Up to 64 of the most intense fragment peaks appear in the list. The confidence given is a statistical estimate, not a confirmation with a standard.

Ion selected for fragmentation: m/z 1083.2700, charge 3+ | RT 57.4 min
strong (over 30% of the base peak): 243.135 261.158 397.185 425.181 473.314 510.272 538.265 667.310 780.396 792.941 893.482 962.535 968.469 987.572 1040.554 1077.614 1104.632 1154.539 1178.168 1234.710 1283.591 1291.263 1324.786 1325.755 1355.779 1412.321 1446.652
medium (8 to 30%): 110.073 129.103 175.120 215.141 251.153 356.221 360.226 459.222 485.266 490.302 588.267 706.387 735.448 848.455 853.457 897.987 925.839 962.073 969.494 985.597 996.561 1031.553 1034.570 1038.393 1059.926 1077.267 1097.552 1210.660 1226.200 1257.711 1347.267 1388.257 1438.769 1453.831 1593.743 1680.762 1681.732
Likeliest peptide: ASEHLELIFGLDLKEVEPNKHIYVLVNK
Match probability: 0.99
Modifications: none | Elemental formula: C150H239N37O43 | Theoretical neutral mass: 3246.7652 Da | Error: +7.1 ppm | Cleavages seen: 18 of 27 | Species: Homo sapiens | Neutral mass: 3246.788 Da
Peak identities:
H immonium 110.073
y1-H2O+ 129.103
LE-CO internal 215.141
LE internal 243.135
HL internal 251.153
y2+ 261.158
LEL internal 356.221
y3+ 360.226
a4+ 397.185
b4+ 425.181
y4+ 473.314
a5+ 510.272
b5+ 538.265
b6+ 667.310
y6+ 735.448
b7+ 780.396
b15++ 848.455
b8+ 893.482
b16++ 897.987
y16++ 962.073
y8+ 985.597
y25+++ 987.572
b9+ 1040.554
precursor-H2O+++ 1077.267
y19++ 1104.632
y20++ 1178.168
b11+ 1210.660
y21-NH3++ 1226.200
y21++ 1234.710
y22++ 1291.263
y11+ 1324.786
y23-NH3++ 1347.267
y23++ 1355.779
b24++ 1388.257
y24++ 1412.321
b13+ 1438.769
y12+ 1453.831

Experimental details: The sample originates from Homo sapiens. Digestion was done with trypsin. Which fragmentation method? HCD.